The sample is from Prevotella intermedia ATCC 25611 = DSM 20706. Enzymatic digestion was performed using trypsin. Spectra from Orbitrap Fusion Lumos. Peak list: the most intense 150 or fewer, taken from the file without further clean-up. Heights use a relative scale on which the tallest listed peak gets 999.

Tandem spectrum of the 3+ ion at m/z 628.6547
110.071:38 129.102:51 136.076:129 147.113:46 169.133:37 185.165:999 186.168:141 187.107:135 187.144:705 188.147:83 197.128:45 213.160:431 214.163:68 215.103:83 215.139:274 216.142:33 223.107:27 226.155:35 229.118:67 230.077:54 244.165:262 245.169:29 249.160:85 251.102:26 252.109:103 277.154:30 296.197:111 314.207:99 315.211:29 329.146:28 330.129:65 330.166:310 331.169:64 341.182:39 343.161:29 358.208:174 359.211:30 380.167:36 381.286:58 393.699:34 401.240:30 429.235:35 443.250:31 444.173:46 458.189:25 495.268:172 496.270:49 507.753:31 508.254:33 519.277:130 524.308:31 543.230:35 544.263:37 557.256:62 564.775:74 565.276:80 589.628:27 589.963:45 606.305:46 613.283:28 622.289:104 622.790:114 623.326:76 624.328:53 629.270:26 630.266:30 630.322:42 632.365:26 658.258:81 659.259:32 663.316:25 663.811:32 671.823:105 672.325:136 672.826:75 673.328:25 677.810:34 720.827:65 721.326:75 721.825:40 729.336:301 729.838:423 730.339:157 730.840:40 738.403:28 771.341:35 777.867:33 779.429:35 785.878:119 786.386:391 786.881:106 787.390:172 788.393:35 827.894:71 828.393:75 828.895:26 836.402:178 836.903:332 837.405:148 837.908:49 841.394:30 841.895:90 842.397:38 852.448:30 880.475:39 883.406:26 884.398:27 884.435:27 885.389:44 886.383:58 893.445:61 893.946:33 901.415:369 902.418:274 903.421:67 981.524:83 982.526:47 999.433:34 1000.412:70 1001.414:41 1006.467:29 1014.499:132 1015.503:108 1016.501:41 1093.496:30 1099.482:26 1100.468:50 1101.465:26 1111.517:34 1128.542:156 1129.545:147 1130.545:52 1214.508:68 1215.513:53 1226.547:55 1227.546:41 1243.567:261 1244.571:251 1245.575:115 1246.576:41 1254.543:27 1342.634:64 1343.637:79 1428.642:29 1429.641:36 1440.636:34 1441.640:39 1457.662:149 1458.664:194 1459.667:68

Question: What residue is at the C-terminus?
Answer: The residue is lysine (K).

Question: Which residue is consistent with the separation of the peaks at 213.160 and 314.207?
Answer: The difference is 101.047, which corresponds to threonine (T), residue mass 101.048.

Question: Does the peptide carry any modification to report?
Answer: Negative.

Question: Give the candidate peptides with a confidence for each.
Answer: VLTIDVDNLDYQHNPK
Match confidence: 99%

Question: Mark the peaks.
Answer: a2+ 185.165, internal LT-CO 187.144, b2+ 213.160, y12++ iso1 729.838, y6+ 786.386, y7+ 901.415, y14++ iso1 836.903, internal TID 330.166, y12++ 729.336, internal LT 215.139, y7+ iso1 902.418, y2+ 244.165, y10+ 1243.567, y10+ iso1 1244.571, y12+ iso1 1458.664, y14++ 836.402, y3+ 358.208, y6+ iso1 787.390, y4+ 495.268, y12++ iso2 730.339, y9+ 1128.542, y12+ 1457.662, y14++ iso2 837.405, y9+ iso1 1129.545, a2+ iso1 186.168, y11++ iso1 672.325, internal DV-CO 187.107, y8+ 1014.499, Y immonium 136.076, y13++ 785.878, y10+ iso2 1245.575, y10++ iso1 622.790, b3-H2O+ 296.197, y8+ iso1 1015.503, y11++ 671.823, y10++ 622.289, internal HN 252.109, b3+ 314.207, internal DV 215.103, internal LT-CO iso1 188.147, y9++ iso1 565.276, y11+ iso1 1343.637, y5+ 623.326, y11++ iso2 672.826, y14-NH3++ iso1 828.393, y12-NH3++ iso1 721.326, y9++ 564.775, y14-NH3++ 827.894, b2+ iso1 214.163, y12+ iso2 1459.667, y7+ iso2 903.421, internal ID 229.118, internal DVD 330.129, y12-NH3++ 720.827, y11+ 1342.634, internal TID iso1 331.169, y10-NH3+ 1226.547, internal DN 230.077, y5+ iso1 624.328, y9+ iso2 1130.545, y1-H2O+ 129.102, y14++ iso3 837.908, y4+ iso1 496.270, y1+ 147.113, y5-NH3+ 606.305, internal DVDN 444.173, internal LT-H2O 197.128, y10+ iso3 1246.576, y10-NH3+ iso1 1227.546, y8+ iso2 1016.501, y12-NH3++ iso2 721.825, y12++ iso3 730.840, y12-NH3+ iso1 1441.640, y3-NH3+ 341.182, H immonium 110.071, internal QHN 380.167, internal TIDV 429.235, y6+ iso2 788.393, y2-H2O+ 226.155, internal YQHN 543.230, y12-NH3+ 1440.636, y6++ 393.699, y9-NH3+ 1111.517, internal LT iso1 216.142, y8++ iso1 508.254, y11-NH3++ iso1 663.811, y8++ 507.753, internal LTID 443.250, b5-H2O+ 524.308, b8-H2O+ 852.448, y3+ iso1 359.211, internal DNL 343.161, b3+ iso1 315.211, y2+ iso1 245.169, internal VDN 329.146, b7-H2O+ 738.403, y10-H2O++ 613.283, y15-NH3++ 884.435, y14-NH3++ iso2 828.895, y7-H2O+ 883.406, y11-NH3++ 663.316, y11++ iso3 673.328, internal DNLD 458.189
Likely interfering peptide: LYTTFIPSTSK [z=2] - b2+ 277.154, y5+ 519.277, y6+ 632.365, y7+ 779.429, y8+ 880.475, y9+ 981.524